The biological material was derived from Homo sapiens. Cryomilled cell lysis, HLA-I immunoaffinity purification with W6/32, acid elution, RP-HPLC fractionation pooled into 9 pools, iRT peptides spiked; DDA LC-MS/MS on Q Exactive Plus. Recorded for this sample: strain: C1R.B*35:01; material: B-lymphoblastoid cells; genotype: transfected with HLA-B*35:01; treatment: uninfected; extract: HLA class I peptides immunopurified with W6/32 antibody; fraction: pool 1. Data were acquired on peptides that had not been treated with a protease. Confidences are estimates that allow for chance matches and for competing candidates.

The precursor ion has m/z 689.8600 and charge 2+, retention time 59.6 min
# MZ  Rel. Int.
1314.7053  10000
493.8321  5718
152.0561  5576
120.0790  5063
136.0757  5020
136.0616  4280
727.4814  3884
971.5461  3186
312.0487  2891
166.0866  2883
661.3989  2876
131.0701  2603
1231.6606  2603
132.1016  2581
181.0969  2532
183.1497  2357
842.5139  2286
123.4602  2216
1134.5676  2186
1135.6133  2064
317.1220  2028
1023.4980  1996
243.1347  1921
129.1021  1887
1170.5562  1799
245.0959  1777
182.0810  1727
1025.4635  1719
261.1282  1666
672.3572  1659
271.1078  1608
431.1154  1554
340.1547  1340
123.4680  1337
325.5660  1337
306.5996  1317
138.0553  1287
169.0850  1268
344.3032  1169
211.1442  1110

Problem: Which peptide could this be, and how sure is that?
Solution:
1) M[Oxidation]PYEDIRNVIL, near certain, 99%

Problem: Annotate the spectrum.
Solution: immonium Y = 136.0757 | y6 = 727.4814 | y8 = 971.5461 | y10 = 1231.6606 | y1 = 132.1016 | b2-CH4SO = 181.0969 | y7 = 842.5139 | b2 = 245.0959